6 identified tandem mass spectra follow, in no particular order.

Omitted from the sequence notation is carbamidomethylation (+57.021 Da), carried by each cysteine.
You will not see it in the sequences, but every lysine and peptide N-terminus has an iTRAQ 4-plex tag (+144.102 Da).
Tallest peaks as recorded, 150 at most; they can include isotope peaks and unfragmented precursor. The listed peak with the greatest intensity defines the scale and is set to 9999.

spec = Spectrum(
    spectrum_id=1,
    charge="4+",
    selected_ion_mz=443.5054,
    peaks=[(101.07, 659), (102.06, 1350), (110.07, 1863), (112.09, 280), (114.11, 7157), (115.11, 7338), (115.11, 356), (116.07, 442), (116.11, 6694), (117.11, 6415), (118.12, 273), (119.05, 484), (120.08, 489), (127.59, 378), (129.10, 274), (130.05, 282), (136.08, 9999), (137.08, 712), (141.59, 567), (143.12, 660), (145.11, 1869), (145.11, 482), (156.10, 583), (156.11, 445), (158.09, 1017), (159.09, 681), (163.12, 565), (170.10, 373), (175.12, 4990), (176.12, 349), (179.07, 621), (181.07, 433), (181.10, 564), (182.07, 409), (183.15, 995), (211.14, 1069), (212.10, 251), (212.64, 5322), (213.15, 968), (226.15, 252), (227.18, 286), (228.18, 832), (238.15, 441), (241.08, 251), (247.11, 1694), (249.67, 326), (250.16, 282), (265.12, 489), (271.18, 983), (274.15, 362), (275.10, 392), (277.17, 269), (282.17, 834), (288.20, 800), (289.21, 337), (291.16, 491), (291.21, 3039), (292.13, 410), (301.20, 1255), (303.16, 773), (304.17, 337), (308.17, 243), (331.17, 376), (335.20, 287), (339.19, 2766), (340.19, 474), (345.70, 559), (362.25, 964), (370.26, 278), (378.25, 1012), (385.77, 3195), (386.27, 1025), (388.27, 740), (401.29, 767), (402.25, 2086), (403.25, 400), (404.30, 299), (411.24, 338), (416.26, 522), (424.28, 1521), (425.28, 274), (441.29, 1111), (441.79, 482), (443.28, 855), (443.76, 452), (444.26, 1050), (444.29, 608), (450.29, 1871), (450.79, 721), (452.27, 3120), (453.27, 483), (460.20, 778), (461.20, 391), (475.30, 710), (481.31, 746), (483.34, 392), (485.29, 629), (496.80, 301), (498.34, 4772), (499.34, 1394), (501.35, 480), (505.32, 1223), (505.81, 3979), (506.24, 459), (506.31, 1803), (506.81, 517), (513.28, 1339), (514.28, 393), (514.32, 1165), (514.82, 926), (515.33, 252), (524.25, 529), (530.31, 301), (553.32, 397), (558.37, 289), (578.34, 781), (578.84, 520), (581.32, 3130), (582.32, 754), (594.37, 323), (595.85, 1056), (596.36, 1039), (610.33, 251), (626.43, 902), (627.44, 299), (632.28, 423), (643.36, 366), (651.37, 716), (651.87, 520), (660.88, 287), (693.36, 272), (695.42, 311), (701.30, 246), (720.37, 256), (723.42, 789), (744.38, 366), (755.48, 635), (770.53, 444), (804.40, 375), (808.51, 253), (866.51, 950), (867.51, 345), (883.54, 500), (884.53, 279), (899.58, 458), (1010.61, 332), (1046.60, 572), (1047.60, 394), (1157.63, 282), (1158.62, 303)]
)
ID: HGIEYQEKPLLR (prob. 0.99)
Annotation: {"136.08": "Y immonium", "115.11": "reporter ion", "114.11": "reporter ion", "116.11": "reporter ion", "117.11": "reporter ion", "175.12": "y1", "498.34": "y4", "505.81": "y7-NH3 2+", "385.77": "y5 2+", "581.32": "b4", "452.27": "b3", "339.19": "b2", "402.25": "int(EK)", "450.29": "y6 2+", "145.11": "intact tag", "110.07": "H immonium", "506.31": "y7-NH3 2+ isotope", "424.28": "a3", "499.34": "y4 isotope", "102.06": "E immonium", "505.32": "y7-H2O 2+", "514.32": "y7 2+", "441.29": "y6-H2O 2+", "211.14": "int(PL)", "595.85": "y8 2+", "596.36": "y8 2+ isotope", "386.27": "y5 2+ isotope", "158.09": "y1-NH3", "183.15": "int(PL-CO)", "271.18": "y2-NH3", "514.82": "y7 2+ isotope", "282.17": "b1", "288.20": "y2", "401.29": "y3", "582.32": "b4 isotope", "481.31": "y4-NH3", "450.79": "y6 2+ isotope", "651.37": "y9-H2O 2+", "137.08": "Y immonium isotope", "101.07": "Q immonium", "141.59": "b1 2+", "651.87": "y9-H2O 2+ isotope", "506.81": "y7-NH3 2+ 2nd isotope", "291.16": "b4 2+", "453.27": "b3 isotope", "441.79": "y6-H2O 2+ isotope", "340.19": "b2 isotope", "899.58": "y6", "770.53": "y5", "292.13": "int(YQ)", "403.25": "int(EK) isotope", "553.32": "a4", "483.34": "int(KPL)", "170.10": "b2 2+", "744.38": "b5", "115.11": "reporter ion", "176.12": "y1 isotope", "1010.61": "y7-NH3", "249.67": "y4 2+", "530.31": "int(QEK)", "227.18": "int(LL)", "112.09": "R-NH3 immonium", "370.26": "int(KP)", "425.28": "a3 isotope", "118.12": "reporter ion isotope", "693.36": "int(YQEK)", "515.33": "y7 2+ 2nd isotope"}

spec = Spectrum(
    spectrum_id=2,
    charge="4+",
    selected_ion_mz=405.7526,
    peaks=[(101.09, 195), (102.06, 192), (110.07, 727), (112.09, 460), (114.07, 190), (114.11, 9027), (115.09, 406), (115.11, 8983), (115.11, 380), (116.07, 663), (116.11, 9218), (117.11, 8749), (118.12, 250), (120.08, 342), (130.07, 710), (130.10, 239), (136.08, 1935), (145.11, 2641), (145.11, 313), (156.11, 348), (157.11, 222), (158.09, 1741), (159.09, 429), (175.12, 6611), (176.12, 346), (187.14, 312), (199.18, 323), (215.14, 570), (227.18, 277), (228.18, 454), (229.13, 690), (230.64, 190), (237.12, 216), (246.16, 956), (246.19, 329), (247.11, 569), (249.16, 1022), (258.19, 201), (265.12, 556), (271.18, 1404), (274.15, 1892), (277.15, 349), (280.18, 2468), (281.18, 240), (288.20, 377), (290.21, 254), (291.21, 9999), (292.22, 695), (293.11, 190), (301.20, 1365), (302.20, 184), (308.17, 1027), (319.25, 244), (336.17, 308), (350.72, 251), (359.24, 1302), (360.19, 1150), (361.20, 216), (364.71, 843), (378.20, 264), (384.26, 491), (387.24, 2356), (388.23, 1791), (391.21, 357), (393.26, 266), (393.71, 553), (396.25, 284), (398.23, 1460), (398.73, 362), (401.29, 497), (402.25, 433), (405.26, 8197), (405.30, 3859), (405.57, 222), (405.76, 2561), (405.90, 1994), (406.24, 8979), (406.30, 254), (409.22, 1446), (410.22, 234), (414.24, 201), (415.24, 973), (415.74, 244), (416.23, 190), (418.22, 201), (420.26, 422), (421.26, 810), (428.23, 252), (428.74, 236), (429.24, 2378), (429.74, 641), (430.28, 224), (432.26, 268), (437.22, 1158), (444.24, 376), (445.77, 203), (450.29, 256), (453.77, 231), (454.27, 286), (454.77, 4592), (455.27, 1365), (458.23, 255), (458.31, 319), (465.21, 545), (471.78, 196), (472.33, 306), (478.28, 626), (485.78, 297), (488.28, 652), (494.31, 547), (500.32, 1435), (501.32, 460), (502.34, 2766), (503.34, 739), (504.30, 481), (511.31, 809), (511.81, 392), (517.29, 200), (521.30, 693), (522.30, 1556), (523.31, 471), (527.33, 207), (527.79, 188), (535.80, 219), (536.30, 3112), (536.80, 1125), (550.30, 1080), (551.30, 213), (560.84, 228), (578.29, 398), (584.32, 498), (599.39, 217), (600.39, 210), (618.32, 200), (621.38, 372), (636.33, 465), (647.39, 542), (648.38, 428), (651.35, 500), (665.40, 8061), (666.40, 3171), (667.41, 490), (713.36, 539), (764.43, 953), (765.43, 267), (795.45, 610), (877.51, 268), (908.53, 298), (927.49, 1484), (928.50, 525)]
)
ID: EIIVIKDTEK (prob. 0.99)
Annotation: {"291.21": "y1", "116.11": "reporter ion", "114.11": "reporter ion", "115.11": "reporter ion", "117.11": "reporter ion", "665.40": "b9 2+", "454.77": "y5 2+", "145.11": "intact tag", "405.76": "precursor 4+", "387.24": "b2", "274.15": "b1", "500.32": "b3", "455.27": "y5 2+ isotope", "359.24": "a2", "246.16": "a1", "511.31": "y6 2+", "292.22": "y1 isotope", "521.30": "y3", "636.33": "y4", "501.32": "b3 isotope", "402.25": "y2-H2O", "420.26": "y2", "511.81": "y6 2+ isotope", "115.11": "reporter ion", "472.33": "a3", "908.53": "y5", "118.12": "reporter ion isotope", "560.84": "y7 2+", "599.39": "b4", "600.39": "int(VIKD)", "445.77": "y5-H2O 2+", "618.32": "y4-H2O", "102.06": "E immonium"}

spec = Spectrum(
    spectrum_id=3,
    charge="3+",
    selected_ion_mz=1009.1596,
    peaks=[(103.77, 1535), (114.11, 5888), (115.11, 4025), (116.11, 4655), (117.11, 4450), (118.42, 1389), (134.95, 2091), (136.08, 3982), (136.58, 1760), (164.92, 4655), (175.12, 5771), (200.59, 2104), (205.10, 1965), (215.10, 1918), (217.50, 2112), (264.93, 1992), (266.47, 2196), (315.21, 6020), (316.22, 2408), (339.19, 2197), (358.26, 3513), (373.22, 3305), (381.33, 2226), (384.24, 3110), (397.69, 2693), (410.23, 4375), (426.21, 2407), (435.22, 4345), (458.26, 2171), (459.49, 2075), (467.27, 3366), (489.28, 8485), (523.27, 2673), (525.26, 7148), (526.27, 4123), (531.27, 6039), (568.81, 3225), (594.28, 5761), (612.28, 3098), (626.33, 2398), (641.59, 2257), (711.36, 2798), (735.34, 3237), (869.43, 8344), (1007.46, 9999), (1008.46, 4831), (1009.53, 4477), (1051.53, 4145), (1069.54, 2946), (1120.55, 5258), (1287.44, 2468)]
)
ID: GHADSVTGLSLSSEGSYLLSNAMDNTVR (prob. 0.90)
Annotation: {"1007.46": "y9", "489.28": "y4", "869.43": "b8", "525.26": "b4", "114.11": "reporter ion", "175.12": "y1", "594.28": "b5-H2O", "1120.55": "y10", "1008.46": "y9 isotope", "116.11": "reporter ion", "117.11": "reporter ion", "410.23": "b3", "435.22": "b8 2+", "1051.53": "b10-H2O", "526.27": "b10-H2O 2+", "115.11": "reporter ion", "136.08": "Y immonium", "735.34": "y6", "612.28": "b5", "1069.54": "b10", "711.36": "b6", "397.69": "b7-H2O 2+", "426.21": "b8-H2O 2+", "626.33": "b12-H2O 2+", "339.19": "b2"}

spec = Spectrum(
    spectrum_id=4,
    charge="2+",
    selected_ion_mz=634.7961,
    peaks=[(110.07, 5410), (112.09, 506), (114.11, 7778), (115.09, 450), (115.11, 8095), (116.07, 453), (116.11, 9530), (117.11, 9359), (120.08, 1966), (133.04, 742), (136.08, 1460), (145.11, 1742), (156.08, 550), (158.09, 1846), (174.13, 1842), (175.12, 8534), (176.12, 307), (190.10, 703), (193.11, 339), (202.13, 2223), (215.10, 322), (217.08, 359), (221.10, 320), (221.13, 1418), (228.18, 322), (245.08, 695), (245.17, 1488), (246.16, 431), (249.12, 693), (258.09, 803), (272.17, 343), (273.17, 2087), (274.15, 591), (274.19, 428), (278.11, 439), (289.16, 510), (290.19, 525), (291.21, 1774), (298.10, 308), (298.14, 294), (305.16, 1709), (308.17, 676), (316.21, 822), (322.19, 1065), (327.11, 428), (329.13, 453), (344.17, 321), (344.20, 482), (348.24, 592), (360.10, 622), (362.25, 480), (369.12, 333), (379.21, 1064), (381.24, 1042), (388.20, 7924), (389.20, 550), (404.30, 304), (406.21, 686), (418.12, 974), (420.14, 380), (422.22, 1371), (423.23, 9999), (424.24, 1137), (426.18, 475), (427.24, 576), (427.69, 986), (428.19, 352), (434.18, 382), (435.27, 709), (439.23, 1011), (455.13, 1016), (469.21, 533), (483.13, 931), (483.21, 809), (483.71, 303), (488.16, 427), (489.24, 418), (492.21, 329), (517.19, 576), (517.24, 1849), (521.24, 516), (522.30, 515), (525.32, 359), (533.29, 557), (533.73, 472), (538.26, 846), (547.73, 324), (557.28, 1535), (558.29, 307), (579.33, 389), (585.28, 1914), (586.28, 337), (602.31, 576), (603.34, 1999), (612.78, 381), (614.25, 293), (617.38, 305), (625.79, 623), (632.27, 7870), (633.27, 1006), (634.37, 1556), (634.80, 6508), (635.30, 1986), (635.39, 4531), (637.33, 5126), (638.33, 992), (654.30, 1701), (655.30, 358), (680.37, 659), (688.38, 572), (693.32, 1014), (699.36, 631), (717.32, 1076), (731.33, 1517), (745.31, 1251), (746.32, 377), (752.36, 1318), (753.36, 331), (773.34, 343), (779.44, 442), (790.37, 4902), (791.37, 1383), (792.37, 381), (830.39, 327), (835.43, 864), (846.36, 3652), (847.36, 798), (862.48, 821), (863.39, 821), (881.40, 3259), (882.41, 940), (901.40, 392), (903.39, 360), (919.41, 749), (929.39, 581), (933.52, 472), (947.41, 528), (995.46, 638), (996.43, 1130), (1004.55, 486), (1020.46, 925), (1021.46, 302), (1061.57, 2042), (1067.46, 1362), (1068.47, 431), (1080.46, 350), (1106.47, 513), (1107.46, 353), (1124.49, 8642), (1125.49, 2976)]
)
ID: GADEDVDTFR (prob. 0.99)
Annotation: {"423.23": "y3", "116.11": "reporter ion", "117.11": "reporter ion", "175.12": "y1", "115.11": "reporter ion", "388.20": "b3", "632.27": "b5", "114.11": "reporter ion", "634.80": "precursor 2+", "637.33": "y5", "846.36": "b7", "881.40": "y7", "202.13": "b1", "273.17": "b2", "635.30": "precursor 2+ isotope", "120.08": "F immonium", "517.24": "b4", "158.09": "y1-NH3", "174.13": "a1", "145.11": "intact tag", "305.16": "y2-NH3", "731.33": "b6", "245.17": "a2", "221.13": "int(TF-CO)", "1067.46": "y9", "752.36": "y6", "424.24": "y3 isotope", "996.43": "y8", "322.19": "y2", "633.27": "b5 isotope", "638.33": "y5 isotope", "882.41": "y7 isotope", "538.26": "y4", "863.39": "y7-H2O", "847.36": "b7 isotope", "919.41": "a8", "245.08": "int(DE)", "249.12": "int(TF)", "406.21": "y3-NH3", "625.79": "precursor-H2O 2+", "360.10": "int(DED)", "929.39": "b8-H2O", "389.20": "b3 isotope", "947.41": "b8", "521.24": "y4-NH3", "112.09": "R-NH3 immonium", "1068.47": "y9 isotope", "489.24": "a4", "217.08": "int(DT)", "753.36": "y6 isotope", "215.10": "int(DV)", "176.12": "y1 isotope", "614.25": "b5-H2O"}

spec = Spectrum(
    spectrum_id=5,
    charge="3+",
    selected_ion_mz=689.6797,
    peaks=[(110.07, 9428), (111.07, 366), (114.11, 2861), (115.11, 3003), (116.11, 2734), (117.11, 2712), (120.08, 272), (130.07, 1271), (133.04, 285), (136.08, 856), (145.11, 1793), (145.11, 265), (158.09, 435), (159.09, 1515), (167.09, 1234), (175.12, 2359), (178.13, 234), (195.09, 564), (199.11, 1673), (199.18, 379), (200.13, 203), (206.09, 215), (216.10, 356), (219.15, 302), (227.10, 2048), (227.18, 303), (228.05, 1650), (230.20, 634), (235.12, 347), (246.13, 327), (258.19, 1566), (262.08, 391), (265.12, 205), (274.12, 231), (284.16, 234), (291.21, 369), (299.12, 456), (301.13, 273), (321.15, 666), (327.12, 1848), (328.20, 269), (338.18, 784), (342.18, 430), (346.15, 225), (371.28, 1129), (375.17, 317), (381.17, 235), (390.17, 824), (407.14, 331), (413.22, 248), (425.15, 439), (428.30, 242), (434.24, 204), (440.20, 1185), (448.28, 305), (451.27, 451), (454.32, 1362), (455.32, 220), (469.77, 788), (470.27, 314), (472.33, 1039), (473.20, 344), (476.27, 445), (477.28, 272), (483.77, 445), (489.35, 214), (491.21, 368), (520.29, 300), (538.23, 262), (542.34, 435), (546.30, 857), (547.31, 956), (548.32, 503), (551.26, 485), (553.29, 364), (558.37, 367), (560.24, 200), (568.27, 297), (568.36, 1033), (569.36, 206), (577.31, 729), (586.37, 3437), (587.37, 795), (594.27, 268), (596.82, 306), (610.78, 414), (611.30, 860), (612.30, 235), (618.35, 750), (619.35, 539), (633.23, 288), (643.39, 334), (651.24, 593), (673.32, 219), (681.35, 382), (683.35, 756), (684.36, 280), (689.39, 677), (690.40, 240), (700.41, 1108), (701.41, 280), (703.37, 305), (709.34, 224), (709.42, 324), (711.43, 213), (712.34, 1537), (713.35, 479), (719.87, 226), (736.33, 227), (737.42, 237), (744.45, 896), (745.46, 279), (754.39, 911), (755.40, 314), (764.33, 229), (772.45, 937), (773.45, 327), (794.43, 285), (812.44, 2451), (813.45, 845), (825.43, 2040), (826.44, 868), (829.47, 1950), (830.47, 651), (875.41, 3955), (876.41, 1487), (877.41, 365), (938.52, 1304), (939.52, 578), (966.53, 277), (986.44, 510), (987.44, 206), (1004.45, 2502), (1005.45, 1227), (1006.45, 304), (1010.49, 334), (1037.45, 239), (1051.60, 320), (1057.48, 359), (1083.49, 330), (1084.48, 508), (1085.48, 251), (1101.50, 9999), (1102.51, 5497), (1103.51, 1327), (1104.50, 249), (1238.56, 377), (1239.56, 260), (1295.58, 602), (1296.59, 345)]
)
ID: ILTNWGHPEYTCIYR (prob. 0.99)
Annotation: {"1101.50": "y8", "110.07": "H immonium", "1102.51": "y8 isotope", "875.41": "y6", "586.37": "b4", "115.11": "reporter ion", "114.11": "reporter ion", "116.11": "reporter ion", "117.11": "reporter ion", "1004.45": "y7", "812.44": "b6-NH3", "175.12": "y1", "227.10": "int(PE)", "829.47": "b6", "145.11": "intact tag", "199.11": "int(PE-CO)", "258.19": "b1", "712.34": "y5", "159.09": "W immonium", "876.41": "y6 isotope", "454.32": "b3-H2O", "1103.51": "y8 2nd isotope", "167.09": "int(GH-CO)", "1005.45": "y7 isotope", "371.28": "b2", "472.33": "b3", "568.36": "b4-H2O", "772.45": "b5", "744.45": "a5", "611.30": "y4", "136.08": "Y immonium", "813.45": "b6-NH3 isotope", "390.17": "int(PEY)", "587.37": "b4 isotope", "338.18": "y2", "321.15": "y2-NH3", "830.47": "b6 isotope", "230.20": "a1", "1295.58": "y10", "651.24": "int(PEYTC)", "195.09": "int(GH)", "986.44": "y7-H2O", "1084.48": "y8-NH3", "551.26": "y8 2+", "713.35": "y5 isotope", "451.27": "y3", "483.77": "b7 2+", "425.15": "int(YTC)", "158.09": "y1-NH3", "610.78": "y9-H2O 2+", "262.08": "int(TC)", "1238.56": "y9", "491.21": "int(PEYT)", "558.37": "a4", "111.07": "H immonium isotope", "877.41": "y6 2nd isotope", "216.10": "int(TN)", "235.12": "int(HP)", "1296.59": "y10 isotope", "407.14": "int(YTC-H2O)", "1083.49": "y8-H2O", "246.13": "int(CI-CO)", "773.45": "b5 isotope", "375.17": "int(TCI)", "596.82": "b9 2+", "1006.45": "y7 2nd isotope", "133.04": "C(cam) immonium", "745.46": "a5 isotope", "966.53": "b7", "301.13": "int(NW)", "594.27": "y4-NH3", "538.23": "int(YTCI)", "1239.56": "y9 isotope", "1085.48": "y8-NH3 isotope", "1104.50": "y8 3rd isotope", "612.30": "y4 isotope", "381.17": "int(WGH)", "274.12": "int(CI)", "764.33": "int(PEYTCI)", "719.87": "b11-H2O 2+", "455.32": "b3-H2O isotope", "569.36": "b4-H2O isotope", "987.44": "y7-H2O isotope", "265.12": "int(YT)", "434.24": "y3-NH3"}

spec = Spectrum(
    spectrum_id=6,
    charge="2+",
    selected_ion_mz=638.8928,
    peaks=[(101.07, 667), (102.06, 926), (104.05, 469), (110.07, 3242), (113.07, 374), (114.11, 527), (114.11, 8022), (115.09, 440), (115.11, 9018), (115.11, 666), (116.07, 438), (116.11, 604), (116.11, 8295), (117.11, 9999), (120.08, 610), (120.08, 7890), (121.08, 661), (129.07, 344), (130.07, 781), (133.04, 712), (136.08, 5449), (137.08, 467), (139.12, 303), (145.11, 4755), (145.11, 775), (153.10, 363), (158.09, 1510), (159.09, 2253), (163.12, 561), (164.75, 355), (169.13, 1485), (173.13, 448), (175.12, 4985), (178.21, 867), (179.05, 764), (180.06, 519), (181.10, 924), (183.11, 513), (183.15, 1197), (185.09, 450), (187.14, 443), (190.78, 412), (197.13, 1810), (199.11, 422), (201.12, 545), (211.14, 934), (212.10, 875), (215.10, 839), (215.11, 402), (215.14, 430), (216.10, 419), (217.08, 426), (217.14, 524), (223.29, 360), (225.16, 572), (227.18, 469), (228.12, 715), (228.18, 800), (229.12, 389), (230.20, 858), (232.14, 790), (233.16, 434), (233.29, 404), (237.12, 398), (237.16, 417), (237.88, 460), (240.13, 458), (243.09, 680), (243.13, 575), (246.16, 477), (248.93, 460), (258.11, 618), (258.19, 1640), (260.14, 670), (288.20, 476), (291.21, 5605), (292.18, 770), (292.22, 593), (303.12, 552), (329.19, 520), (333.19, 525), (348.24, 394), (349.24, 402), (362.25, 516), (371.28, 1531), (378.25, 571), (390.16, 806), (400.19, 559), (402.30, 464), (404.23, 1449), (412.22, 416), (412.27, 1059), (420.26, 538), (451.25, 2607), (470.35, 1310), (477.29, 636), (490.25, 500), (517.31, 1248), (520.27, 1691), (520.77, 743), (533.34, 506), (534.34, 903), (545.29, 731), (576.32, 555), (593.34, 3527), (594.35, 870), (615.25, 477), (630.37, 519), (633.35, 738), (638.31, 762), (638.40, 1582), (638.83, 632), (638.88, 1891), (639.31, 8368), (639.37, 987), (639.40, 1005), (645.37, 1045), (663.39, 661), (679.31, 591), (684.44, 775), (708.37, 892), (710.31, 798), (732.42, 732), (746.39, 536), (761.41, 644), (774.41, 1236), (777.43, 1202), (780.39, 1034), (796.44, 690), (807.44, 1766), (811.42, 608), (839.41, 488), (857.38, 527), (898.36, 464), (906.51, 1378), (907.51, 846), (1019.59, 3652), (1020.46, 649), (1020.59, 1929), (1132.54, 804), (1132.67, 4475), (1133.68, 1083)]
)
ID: ILVVDFLTGR (prob. 0.99)
Annotation: {"117.11": "reporter ion", "115.11": "reporter ion", "116.11": "reporter ion", "114.11": "reporter ion", "120.08": "F immonium", "175.12": "y1", "145.11": "intact tag", "1019.59": "y9", "593.34": "y5", "1020.59": "y9 isotope", "807.44": "y7", "258.19": "b1", "371.28": "b2", "158.09": "y1-NH3", "404.23": "y7 2+", "906.51": "y8", "470.35": "b3", "708.37": "y6", "594.35": "y5 isotope", "230.20": "a1", "907.51": "y8 isotope", "232.14": "y2", "684.44": "b5", "115.11": "reporter ion", "121.08": "F immonium isotope", "116.11": "reporter ion", "576.32": "y5-NH3", "114.11": "reporter ion", "333.19": "y3", "630.37": "precursor-NH3 2+", "215.11": "y2-NH3"}

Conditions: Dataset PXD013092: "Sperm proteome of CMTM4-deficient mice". Organism(s): Mus musculus. Recorded for this sample: material: sperm; itraq mix: Cmtm4 knockout and wild type. Digestion enzyme: trypsin. Instrument of acquisition: Q Exactive.